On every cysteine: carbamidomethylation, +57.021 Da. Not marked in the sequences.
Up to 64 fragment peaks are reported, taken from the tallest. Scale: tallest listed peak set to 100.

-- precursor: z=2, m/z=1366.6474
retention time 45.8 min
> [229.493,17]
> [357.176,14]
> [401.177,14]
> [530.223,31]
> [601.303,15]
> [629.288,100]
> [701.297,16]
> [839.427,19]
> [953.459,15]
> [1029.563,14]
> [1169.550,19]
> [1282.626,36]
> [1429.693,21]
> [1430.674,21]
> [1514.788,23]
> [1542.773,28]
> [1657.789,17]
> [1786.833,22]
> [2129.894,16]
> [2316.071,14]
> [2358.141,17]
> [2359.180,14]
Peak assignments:
357.176 y3-H2O
401.177 b3
530.223 b4
629.288 b5
701.297 y6-NH3
839.427 b7
953.459 b8
1169.550 b10
1282.626 b11
1429.693 b12
1514.788 a13
1542.773 b13
1657.789 b14
1786.833 b15
2358.141 b20
Hits:
1. REDEVPINSELFIDELDDLDQLD [high]
PTMs: none; Calculated monoisotopic mass: 2731.2712 Da; Explained intensity: 78%; Cleavages seen: 12 of 22; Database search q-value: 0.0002; Order taken from the database: R1-D3, P6-I7, S9-E10, L16-D20, Q21-D23

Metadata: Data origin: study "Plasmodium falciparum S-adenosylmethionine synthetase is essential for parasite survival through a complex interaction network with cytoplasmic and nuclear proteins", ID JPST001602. Sample details: organism: Plasmodium falciparum; strain: NF54; extract: streptavidin pull-down of biotinylated proteins; method: nanoLC-MS/MS Orbitrap Exploris 480 DDA positive mode. The protease used was trypsin. Fragmentation method: HCD.